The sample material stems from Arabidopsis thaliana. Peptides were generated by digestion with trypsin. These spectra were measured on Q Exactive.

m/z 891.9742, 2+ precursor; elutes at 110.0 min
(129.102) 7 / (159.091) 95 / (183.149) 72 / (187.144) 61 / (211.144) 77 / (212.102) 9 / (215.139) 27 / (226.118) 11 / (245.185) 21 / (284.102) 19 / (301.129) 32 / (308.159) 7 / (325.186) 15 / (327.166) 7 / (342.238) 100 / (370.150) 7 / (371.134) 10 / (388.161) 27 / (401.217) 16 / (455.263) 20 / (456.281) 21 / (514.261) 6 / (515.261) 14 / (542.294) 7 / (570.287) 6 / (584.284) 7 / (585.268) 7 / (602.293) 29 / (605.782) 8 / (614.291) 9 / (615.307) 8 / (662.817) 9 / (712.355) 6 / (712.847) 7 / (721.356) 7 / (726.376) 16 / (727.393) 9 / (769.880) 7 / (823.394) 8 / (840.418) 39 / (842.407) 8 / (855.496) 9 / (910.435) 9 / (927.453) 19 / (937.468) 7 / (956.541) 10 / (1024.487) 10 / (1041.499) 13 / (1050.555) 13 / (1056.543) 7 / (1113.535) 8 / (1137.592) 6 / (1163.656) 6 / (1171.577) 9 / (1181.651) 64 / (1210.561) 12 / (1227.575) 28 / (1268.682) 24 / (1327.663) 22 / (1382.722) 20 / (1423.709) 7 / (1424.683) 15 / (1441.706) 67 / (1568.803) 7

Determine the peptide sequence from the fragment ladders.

Precursor (2+) at m/z 891.9742: neutral mass 1781.934 Da.

Reading from the C-terminal end, the y series starts at water plus a proton (19.018):
y2 245.185: +226.167 = perhaps L/I + L/I
y3 342.238: +97.053 = P
y4 456.281: +114.043 = N
y? 727.393: +271.112 = a gap that could be D + R
y? 855.496: +128.103 = K
y? 956.541: +101.045 = T
y? 1181.651: +225.110 = a gap that could be P + Q
y? 1268.682: +87.031 = S
y? 1382.722: +114.040 = N
y? 1568.803: +186.081 = W
From the end of the y ladder to the whole peptide (MH+): 214.14 = a gap that could be L/I + T

b fragments, read from the N-terminus, starting with one proton (1.007):
b2 215.139: +214.132 = a gap that could be L/I + T
b3 401.217: +186.078 = W
b4 515.261: +114.044 = N
b5 602.293: +87.032 = S
b? 1056.543: +454.250 = an unassigned stretch
b? 1171.577: +115.034 = perhaps D
b? 1327.663: +156.086 = a gap that could be R, or G + V
b? 1441.706: +114.043 = N
From the last b ion up to MH+ less water: 323.22 = an unassigned stretch

Combined: {214.132}WNS{225.110}TK{115.034}{156.086}NP{226.167}. These steps give only the mass of each gap.

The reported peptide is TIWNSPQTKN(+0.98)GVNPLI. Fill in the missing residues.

214.132 Da is TI, whose residues add up to 214.132.
225.110 Da is PQ, whose residues add up to 225.111.
115.034 Da is N(+0.98), whose residues add up to 115.027.
156.086 Da is GV, whose residues add up to 156.090.
226.167 Da is LI, whose residues add up to 226.168.
The peptide's calculated mass is 1781.931 Da.

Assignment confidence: 99%
Ions assigned:
Imm-W: 159.091
internal-PL-CO: 183.149
a_2: 187.144
internal-PL: 211.144
internal-NP: 212.102
b_2: 215.139
internal-PQ: 226.118
y_2: 245.185
internal-WN: 301.129
internal-NPL: 325.186
internal-PQT: 327.166
y_3: 342.238
internal-WNS-H2O: 370.150
internal-WNS: 388.161
b_3: 401.217
internal-PQTK: 455.263
y_4: 456.281
b_4: 515.261
internal-PQTKN(+0.98): 570.287
b_5-H2O: 584.284
b_5-NH3: 585.268
b_5: 602.293
b_13-H2O 2+: 712.355
b_13-NH3 2+: 712.847
b_13 2+: 721.356
y_7: 727.393
b_14 2+: 769.880
y_8: 855.496
b_8-H2O: 910.435
y_9: 956.541
b_9: 1056.543
b_10: 1171.577
y_11: 1181.651
y_12: 1268.682
b_12: 1327.663
y_13: 1382.722
b_13-NH3: 1424.683
b_13: 1441.706
y_14: 1568.803